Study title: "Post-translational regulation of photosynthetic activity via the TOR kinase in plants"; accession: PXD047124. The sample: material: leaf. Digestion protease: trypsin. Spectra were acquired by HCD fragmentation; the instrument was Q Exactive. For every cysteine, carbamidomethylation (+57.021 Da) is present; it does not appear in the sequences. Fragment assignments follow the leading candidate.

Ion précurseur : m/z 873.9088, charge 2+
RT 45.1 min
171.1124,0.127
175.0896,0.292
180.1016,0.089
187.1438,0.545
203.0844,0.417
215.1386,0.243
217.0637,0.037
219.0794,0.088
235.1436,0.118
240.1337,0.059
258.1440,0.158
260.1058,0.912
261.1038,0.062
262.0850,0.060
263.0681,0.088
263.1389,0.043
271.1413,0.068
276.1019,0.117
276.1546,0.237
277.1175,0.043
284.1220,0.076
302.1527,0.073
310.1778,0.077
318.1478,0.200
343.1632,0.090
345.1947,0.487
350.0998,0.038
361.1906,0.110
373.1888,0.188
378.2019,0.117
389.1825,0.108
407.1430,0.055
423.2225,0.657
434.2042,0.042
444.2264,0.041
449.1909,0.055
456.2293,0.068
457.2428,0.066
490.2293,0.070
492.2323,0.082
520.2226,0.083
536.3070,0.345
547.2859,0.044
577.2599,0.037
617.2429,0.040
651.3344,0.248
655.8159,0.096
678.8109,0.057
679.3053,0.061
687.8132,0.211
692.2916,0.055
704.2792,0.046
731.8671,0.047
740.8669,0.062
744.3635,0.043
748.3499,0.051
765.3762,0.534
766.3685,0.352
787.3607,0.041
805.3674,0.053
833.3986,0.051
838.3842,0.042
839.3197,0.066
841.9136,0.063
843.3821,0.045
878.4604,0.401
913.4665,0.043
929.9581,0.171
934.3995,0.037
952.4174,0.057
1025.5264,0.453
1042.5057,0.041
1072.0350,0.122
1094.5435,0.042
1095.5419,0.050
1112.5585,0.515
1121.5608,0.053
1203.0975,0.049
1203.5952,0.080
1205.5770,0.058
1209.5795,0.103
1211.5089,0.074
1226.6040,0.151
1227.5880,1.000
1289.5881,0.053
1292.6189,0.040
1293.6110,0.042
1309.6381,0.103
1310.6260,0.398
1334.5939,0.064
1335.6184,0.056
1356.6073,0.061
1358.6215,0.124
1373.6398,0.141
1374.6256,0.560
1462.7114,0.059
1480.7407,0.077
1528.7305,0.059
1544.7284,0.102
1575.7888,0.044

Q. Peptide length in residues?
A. Its length is 15 residues.

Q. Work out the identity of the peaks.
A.
ion	m/z
y2 +EK	276.15
y3 +F	423.22
y4 +I	536.31
y5 +D	651.33
y6 +N	765.38
y7 +I	878.46
y8 +F	1025.53
y9 +S	1112.56
y10 +N(deam)	1227.59
y11 +M(ox)	1374.63
y11++	687.81
y12++ +I	744.36
y13 +G	1544.73
y14++ +M	838.38
b2 +AM	203.08
b3 +G	260.11
b4 +I	373.19
b5 +M(ox)	520.22
b11	1211.51
y2-H2O	258.14
y6-NH3	748.35
y9-H2O	1094.54
y9-NH3	1095.54
y10-H2O	1209.58
y11-CH4SO	1310.63
y11-H2O	1356.61
y11-CH4SO++	655.82
y11-H2O++	678.81
y11-NH3++	679.31
b5-CH4SO	456.23
b6-H2O	617.24
b7-H2O	704.28
a2	175.09
a4	345.19
a5	492.23
int GI	171.11
int M(ox)N(deam)	263.07
int FE	277.12
int MGI	302.15
int GIM(ox)	318.15
int IND	343.16
int M(ox)N(deam)S	350.10
int MGIM(ox)	449.19
int FIND	490.23

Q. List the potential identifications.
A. AMGIM(ox)N(deam)SFINDIFEK [almost certain]